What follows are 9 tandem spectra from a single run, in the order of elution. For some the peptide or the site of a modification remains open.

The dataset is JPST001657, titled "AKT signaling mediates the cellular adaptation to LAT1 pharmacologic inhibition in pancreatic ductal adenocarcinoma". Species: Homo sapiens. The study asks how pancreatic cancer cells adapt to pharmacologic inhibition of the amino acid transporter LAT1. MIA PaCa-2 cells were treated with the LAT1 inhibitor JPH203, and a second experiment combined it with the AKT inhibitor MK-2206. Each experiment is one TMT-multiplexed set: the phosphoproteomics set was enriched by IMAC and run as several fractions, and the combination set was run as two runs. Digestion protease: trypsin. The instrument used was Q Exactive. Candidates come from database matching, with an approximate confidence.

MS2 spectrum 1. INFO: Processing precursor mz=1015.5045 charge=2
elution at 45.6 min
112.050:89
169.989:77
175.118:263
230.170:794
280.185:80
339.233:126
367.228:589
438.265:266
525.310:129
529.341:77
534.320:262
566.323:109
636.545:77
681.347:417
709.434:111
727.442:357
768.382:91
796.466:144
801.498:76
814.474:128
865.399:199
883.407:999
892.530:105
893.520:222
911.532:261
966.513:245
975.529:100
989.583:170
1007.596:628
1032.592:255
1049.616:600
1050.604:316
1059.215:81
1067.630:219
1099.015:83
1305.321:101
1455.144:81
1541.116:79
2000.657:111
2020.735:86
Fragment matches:
883.407 → b6
230.170 → tag ion
1049.616 → y10-H3PO4
367.228 → b1
681.347 → b4
727.442 → y7
438.265 → b2
175.118 → y1
966.513 → p-H3PO4^2+
865.399 → b6-H2O
796.466 → y8-H3PO4
525.310 → y10-H3PO4^2+
339.233 → a1
709.434 → y7-H2O
566.323 → b3
768.382 → b5
529.341 → y5
Ranked matches:
  (tmt)-HAQDSDPRS(ph)PTLGIAR: very high
Formula: C79[13C]4H138N26[15N]O30P; Calculated monoisotopic mass: 2028.9945 Da

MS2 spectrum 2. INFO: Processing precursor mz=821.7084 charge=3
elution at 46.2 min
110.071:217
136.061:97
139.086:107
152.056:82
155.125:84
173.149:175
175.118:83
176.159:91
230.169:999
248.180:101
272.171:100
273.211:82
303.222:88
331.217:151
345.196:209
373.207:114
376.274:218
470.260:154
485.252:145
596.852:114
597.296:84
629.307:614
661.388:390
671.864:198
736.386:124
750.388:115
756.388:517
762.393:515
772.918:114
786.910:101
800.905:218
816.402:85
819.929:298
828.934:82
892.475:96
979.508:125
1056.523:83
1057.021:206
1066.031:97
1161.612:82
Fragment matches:
230.169 → tag ion
629.307 → b5-H3PO4
661.388 → y4
819.929 → y14-H3PO4^2+
376.274 → y1
110.071 → imm(H)
345.196 → b1
485.252 → b8-H3PO4^2+
892.475 → y7
597.296 → b10-H3PO4^2+
1161.612 → y10-H3PO4
Ranked matches:
  (tmt)-DGSGT(ph)PSRHSLS(ph)GSSPGMK(tmt): very low
  (tmt)-DGSGT(ph)PSRHS(ph)LSGSSPGMK(tmt): very low
  (tmt)-DGSGT(ph)PSRHSLSGSS(ph)PGMK(tmt): very low
Positional isomers that this scan does not fully resolve.

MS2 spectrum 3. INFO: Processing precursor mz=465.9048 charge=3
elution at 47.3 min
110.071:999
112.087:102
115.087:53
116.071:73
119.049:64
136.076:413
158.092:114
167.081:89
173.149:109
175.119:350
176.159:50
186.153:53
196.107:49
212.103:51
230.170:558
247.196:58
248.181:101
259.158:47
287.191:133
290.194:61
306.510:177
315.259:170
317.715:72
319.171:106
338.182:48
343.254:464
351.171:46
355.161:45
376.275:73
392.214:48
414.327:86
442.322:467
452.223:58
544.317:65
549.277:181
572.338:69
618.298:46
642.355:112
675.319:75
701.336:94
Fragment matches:
110.071 → imm(H)
230.170 → tag ion
442.322 → b2
343.254 → b1
136.076 → imm(Y)
175.119 → y1
549.277 → y4
315.259 → a1
158.092 → y1-NH3
112.087 → imm(R-NH3)
414.327 → a2
290.194 → b3^2+
452.223 → y3
212.103 → internal PN
338.182 → y2
618.298 → y5-H3PO4
Ranked matches:
  (tmt)-LVHTS(ph)PNYR: high
  (tmt)-LVHT(ph)SPNYR: very low
Positional isomers that this scan does not fully resolve.
Formula: C56[13C]4H96N16[15N]O19P; Calculated monoisotopic mass: 1394.6911 Da

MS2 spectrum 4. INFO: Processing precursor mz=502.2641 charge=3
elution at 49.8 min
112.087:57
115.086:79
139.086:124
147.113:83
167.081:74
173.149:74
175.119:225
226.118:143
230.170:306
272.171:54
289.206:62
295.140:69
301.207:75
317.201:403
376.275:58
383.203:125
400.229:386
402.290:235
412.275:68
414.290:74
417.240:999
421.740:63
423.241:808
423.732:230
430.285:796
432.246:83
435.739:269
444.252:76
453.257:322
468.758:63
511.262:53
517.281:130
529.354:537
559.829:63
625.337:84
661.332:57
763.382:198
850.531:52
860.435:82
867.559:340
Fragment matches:
430.285 → b2
529.354 → b3
317.201 → b1
400.229 → y3
230.170 → tag ion
402.290 → a2
175.119 → y1
383.203 → y3-NH3
625.337 → y5
412.275 → b2-H2O
289.206 → a1
112.087 → imm(R-NH3)
511.262 → y4-NH3
Ranked matches:
  (tmt)-SIVPSS(ph)PQPQR: high
  (tmt)-SIVPS(ph)SPQPQR: very low
Positional isomers that this scan does not fully resolve.
Formula: C59[13C]4H107N17[15N]O22P; Calculated monoisotopic mass: 1503.7649 Da

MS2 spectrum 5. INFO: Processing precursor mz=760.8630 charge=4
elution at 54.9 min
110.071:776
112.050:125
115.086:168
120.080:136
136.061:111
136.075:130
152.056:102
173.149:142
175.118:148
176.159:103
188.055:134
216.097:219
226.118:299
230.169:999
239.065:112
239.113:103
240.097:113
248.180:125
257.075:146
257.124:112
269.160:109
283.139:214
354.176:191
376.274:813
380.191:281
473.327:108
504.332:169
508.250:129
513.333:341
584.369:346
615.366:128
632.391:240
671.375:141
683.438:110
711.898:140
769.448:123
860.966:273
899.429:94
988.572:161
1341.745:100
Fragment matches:
230.169 → tag ion
376.274 → y1
110.071 → imm(H)
632.391 → y3
504.332 → y2
615.366 → y3-NH3
769.448 → y4
899.429 → b6-H3PO4
Ranked matches:
  (tmt)-S(ph)QEIDDHQHEMSVLQNAHQQK(tmt): moderate
  (tmt)-SQEIDDHQHEMS(ph)VLQNAHQQK(tmt): very low
Positional isomers that this scan does not fully resolve.

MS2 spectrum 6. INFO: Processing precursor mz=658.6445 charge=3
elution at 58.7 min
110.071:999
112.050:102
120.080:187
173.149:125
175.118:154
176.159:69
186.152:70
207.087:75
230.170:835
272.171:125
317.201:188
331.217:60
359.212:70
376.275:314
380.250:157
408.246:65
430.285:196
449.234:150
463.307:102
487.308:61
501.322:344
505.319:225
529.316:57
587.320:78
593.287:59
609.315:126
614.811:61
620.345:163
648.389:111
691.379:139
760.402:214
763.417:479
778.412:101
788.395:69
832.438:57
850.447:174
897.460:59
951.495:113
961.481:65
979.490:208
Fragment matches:
110.071 → imm(H)
230.170 → tag ion
763.417 → b5
501.322 → b3
376.275 → y1
505.319 → y2
760.402 → y5-H3PO4
979.490 → b7
430.285 → b2
317.201 → b1
120.080 → imm(F)
850.447 → b6
620.345 → y3
449.234 → y6-H3PO4^2+
691.379 → y4
951.495 → a7
648.389 → b4
961.481 → b7-H2O
487.308 → y2-H2O
897.460 → y6-H3PO4
593.287 → b9-H3PO4^2+
832.438 → b6-H2O
Ranked matches:
  (tmt)-SLAFDSEHS(ph)ADEK(tmt): very high
Formula: C76[13C]8H131N18[15N]2O32P; Calculated monoisotopic mass: 1972.9185 Da

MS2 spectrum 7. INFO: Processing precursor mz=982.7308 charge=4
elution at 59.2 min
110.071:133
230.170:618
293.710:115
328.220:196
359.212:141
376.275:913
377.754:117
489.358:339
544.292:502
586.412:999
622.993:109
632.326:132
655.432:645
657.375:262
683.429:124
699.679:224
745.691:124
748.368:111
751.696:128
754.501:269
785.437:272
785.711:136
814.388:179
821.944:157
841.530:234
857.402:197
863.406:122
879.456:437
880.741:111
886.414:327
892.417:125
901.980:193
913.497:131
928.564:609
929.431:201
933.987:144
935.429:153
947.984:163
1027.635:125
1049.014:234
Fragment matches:
586.412 → y3
376.275 → y1
655.432 → y4-H3PO4
230.170 → tag ion
928.564 → y7-H3PO4
544.292 → b3
489.358 → y2
785.437 → b5
754.501 → y5-H3PO4
657.375 → b4
841.530 → y6-H3PO4
328.220 → y4-H3PO4^2+
821.944 → b10^2+
359.212 → b1
110.071 → imm(H)
913.497 → b6
1027.635 → y8-H3PO4
377.754 → y5-H3PO4^2+
293.710 → y3^2+
Ranked matches:
  (tmt)-EANLQQNEEK(tmt)NHSDSSTSESEVSSVS(ph)PLK(tmt): very high
Formula: C151[13C]12H267N41[15N]3O65P; Calculated monoisotopic mass: 3926.8991 Da

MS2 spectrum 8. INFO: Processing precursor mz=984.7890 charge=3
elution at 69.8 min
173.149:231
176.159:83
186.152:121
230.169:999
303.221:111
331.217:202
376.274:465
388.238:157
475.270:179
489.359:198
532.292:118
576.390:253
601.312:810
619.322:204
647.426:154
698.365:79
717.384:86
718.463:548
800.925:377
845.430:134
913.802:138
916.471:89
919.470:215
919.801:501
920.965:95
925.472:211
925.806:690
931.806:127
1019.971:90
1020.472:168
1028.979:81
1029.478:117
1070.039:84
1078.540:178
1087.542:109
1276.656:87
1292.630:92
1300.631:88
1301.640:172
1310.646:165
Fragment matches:
230.169 → tag ion
601.312 → b5-H3PO4
718.463 → y5
376.274 → y1
800.925 → y13^2+
576.390 → y3
331.217 → b1
489.359 → y2
475.270 → b3
1078.540 → y19-H3PO4^2+
388.238 → b2
647.426 → y4
845.430 → b7-H3PO4
532.292 → b4
303.221 → a1
1087.542 → b10-H3PO4
920.965 → y16-H3PO4^2+
916.471 → b8-H3PO4
1276.656 → y10
698.365 → b6-H3PO4
Ranked matches:
  (tmt)-TGSGS(ph)PFAGNS(ph)PAREGEQDAASLK(tmt): very high
Formula: C112[13C]8H194N32[15N]2O48P2; Calculated monoisotopic mass: 2951.3469 Da

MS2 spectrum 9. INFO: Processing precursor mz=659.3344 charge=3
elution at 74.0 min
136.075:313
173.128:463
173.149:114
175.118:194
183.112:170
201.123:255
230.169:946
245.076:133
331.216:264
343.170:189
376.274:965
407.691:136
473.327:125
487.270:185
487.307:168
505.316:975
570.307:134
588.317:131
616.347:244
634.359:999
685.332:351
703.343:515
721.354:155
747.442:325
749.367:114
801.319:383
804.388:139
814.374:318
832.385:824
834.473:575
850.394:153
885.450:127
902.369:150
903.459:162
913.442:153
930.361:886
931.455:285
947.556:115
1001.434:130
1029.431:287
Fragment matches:
634.359 → y3
505.316 → y2
376.274 → y1
230.169 → tag ion
930.361 → b6
832.385 → b6-H3PO4
834.473 → y5
703.343 → b5-H3PO4
173.128 → internal LS-CO
801.319 → b5
747.442 → y4
1029.431 → b7
931.455 → b7-H3PO4
331.216 → b1
201.123 → internal LS
616.347 → y3-H2O
487.270 → b3-H3PO4
183.112 → internal LS-H2O
487.307 → y2-H2O
902.369 → a6
245.076 → internal DE
588.317 → b4-H3PO4
1001.434 → a7
947.556 → y6
Ranked matches:
  (tmt)-TS(ph)STDEVLSLEEK(tmt): low
  (tmt)-TSS(ph)TDEVLSLEEK(tmt): low
  (tmt)-TSST(ph)DEVLSLEEK(tmt): very low
Positional isomers that this scan does not fully resolve.